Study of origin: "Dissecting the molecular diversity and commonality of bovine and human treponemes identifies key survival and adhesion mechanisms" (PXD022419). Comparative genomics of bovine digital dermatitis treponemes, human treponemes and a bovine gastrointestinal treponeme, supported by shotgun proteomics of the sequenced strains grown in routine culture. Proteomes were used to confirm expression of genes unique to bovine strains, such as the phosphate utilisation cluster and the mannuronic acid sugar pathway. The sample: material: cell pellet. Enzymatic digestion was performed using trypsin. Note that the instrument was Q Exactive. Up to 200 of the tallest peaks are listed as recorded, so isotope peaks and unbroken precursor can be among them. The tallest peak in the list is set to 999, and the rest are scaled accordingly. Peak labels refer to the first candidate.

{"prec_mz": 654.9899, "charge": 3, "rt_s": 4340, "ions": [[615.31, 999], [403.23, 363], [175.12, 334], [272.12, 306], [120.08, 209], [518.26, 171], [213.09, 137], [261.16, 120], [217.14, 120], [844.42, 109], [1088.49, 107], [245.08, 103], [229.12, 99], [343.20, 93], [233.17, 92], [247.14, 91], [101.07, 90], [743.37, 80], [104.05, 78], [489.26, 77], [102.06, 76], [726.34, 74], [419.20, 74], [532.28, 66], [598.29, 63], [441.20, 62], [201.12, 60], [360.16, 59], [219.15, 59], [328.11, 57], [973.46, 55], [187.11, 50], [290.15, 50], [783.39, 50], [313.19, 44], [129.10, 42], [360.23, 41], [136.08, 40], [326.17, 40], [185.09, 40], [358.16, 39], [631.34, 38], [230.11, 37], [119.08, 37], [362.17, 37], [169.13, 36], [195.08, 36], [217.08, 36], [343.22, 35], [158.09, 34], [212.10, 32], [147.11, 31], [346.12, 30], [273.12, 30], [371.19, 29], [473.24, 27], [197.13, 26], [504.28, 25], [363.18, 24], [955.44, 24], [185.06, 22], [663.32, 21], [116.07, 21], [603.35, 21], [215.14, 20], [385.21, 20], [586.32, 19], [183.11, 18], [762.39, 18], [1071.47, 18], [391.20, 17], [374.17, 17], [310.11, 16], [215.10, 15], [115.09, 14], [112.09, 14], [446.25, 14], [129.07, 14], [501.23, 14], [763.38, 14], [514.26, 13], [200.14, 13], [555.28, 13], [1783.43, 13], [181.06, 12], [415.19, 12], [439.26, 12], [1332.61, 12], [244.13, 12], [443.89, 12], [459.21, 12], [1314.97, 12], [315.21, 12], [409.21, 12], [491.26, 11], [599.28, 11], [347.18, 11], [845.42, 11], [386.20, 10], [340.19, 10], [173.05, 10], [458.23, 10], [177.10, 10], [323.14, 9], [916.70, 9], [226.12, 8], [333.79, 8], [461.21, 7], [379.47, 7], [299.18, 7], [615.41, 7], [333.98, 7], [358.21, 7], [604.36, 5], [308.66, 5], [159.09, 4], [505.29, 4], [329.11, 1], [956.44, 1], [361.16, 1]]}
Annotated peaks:
175.12 → y1 +R
290.15 → y2 +D
403.23 → y3 +L
615.31 → y5 +PD
743.37 → y6 +Q
844.42 → y7 +T
973.46 → y8 +E
1088.49 → y9 +D
1332.61 → y11 +ML
272.12 → b3 +VGD
371.19 → b4 +V
518.26 → b5 +F
631.34 → b6 +L
762.39 → b7 +M
158.09 → y1-NH3
273.12 → y2-NH3
386.20 → y3-NH3
501.23 → y4-NH3
598.29 → y5-NH3
726.34 → y6-NH3
363.18 → y6-H2O 2+
955.44 → y8-H2O
1071.47 → y9-NH3
129.10 → a2
244.13 → a3
343.20 → a4
603.35 → a6
173.05 → int(GD)
185.09 → int(PD-CO)
187.11 → int(DV-CO)
201.12 → int(LD-CO)
212.10 → int(TQ-H2O)
213.09 → int(PD)
215.10 → int(DV)
217.08 → int(DE-CO)
219.15 → int(VF-CO)
226.12 → int(QP)
229.12 → int(LD)
230.11 → int(TQ)
233.17 → int(FL-CO)
245.08 → int(DE)
247.14 → int(VF)
261.16 → int(FL)
326.17 → int(PDL)
328.11 → int(DET-H2O)
346.12 → int(DET)
358.16 → int(LDE)
360.16 → int(MLD)
360.23 → int(VFL)
362.17 → int(DVF)
419.20 → int(GDVF)
441.20 → int(PDLD)
459.21 → int(LDET)
473.24 → int(LMLD)
505.29 → int(FLML)
102.06 → Imm-E
104.05 → Imm-M
112.09 → Imm-R-NH3
120.08 → Imm-F
329.11 → int(DET-H2O) M+1
361.16 → int(MLD) M+1
956.44 → y8-H2O M+1
Peptide candidates:
- VGDVFLMLDETQPDLDR - 0.99
Modifications: none; Chemical formula: C85H135N21O30S; Precursor error: +3.8 ppm; Matched intensity: 80%; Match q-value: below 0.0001; Source protein: Cyclic nucleotide-binding domain-containing protein (HMPREF9195_00482, A0AA87NSR7); Position in protein: 133-149